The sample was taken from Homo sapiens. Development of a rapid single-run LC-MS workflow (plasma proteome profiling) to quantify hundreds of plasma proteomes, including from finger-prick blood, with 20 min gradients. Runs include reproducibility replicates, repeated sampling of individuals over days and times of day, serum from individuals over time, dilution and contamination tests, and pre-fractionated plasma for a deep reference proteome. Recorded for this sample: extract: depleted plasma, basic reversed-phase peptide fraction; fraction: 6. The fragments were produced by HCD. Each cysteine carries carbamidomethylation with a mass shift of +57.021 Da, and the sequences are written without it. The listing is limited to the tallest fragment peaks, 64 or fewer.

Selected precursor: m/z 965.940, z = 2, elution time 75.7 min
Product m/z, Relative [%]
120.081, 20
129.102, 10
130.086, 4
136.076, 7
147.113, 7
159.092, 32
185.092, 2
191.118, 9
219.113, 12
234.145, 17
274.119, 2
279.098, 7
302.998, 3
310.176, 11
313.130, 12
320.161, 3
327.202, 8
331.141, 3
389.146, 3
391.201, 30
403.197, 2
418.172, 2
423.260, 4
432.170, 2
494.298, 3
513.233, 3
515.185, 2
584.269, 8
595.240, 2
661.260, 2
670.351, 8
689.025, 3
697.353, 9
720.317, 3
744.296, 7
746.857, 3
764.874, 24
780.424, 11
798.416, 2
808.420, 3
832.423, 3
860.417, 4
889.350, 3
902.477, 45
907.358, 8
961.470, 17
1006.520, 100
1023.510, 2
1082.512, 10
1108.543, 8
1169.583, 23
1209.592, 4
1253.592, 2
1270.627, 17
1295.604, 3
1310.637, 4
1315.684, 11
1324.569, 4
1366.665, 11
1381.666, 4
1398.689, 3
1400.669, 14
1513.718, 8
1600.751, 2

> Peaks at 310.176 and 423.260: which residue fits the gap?
It works out to 113.084, which fits leucine or isoleucine (L/I) (residue mass 113.084).

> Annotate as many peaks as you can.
{"129.102": "y1-H2O", "130.086": "y1-NH3", "136.076": "imm Y", "147.113": "y1", "159.092": "imm W", "274.119": "int SW", "310.176": "y2", "313.130": "b3-H2O", "331.141": "b3", "389.146": "int WSD", "418.172": "b4", "423.260": "y3", "432.170": "int SDQT", "494.298": "y4", "513.233": "int PEGTQ", "515.185": "b5-H2O", "584.269": "int PEGTQA", "661.260": "b6", "744.296": "b7-H2O", "780.424": "y7", "907.358": "b8-H2O", "1006.520": "y9", "1169.583": "y10", "1270.627": "y11", "1381.666": "y12-NH3", "1398.689": "y12", "1513.718": "y13", "1600.751": "y14"}

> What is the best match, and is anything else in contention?
GSWSDQTYPEGTQAIYK (prob. 0.99)

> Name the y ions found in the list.
y1, y2, y3, y4, y7, y9, y10, y11, y12, y13 and y14.

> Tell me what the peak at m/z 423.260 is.
m/z 423.260 represents y3, namely the last 3 residues (IYK), charge 1+.

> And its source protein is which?
Complement factor H (CFH, P08603), residues 35 to 51.